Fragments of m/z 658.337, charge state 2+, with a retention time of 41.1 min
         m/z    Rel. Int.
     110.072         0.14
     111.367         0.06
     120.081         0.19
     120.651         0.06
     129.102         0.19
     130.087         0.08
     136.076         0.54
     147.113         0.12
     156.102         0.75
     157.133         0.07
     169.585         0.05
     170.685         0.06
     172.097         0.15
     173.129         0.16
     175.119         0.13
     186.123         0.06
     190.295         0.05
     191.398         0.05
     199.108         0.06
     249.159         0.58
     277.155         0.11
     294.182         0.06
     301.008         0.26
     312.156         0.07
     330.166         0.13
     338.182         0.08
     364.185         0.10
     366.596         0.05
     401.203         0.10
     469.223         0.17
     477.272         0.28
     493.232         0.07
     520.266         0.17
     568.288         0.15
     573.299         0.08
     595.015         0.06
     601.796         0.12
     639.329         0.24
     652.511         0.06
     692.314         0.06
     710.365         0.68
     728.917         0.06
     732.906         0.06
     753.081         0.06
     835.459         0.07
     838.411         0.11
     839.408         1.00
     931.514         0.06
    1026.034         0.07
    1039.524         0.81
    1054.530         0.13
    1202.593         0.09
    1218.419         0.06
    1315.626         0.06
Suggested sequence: LYK[+72.0211]EAAVMYR, probability 90%
Modified residues: lactylation on K3; Molecular formula: C60H94N14O17S; Monoisotopic mass: 1314.6642 Da; Bonds covered: 9 of 9; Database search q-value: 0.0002; Protein: Elongator complex protein 1 (LOC113206055, A0A6J1SAR8); Precursor neutral mass: 1314.659 Da; Order taken from the database: none
Fragment matches: immonium Y = 136.076, y1 = 175.119, a2 = 249.159, b2 = 277.155, int. K[+72.0211]E-18 = 312.156, int. K[+72.0211]E = 330.166, y2 = 338.182, int. YK[+72.0211] = 364.185, int. K[+72.0211]EA = 401.203, y3 = 469.223, b3 = 477.272, int. YK[+72.0211]E = 493.232, y8^2+ = 520.266, y4 = 568.288, y9^2+ = 601.796, y5 = 639.329, y6 = 710.365, y7 = 839.408, y8 = 1039.524, y9 = 1202.593

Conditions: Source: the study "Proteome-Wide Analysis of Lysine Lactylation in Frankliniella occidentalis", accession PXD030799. This one is from Frankliniella sp. BIOUG14947-G11. Conditions of this sample: material: whole insect; extract: anti-lactyllysine immunoaffinity enrichment. Proteins were cut into peptides with trypsin. How were the spectra acquired? On Q Exactive HF, using HCD.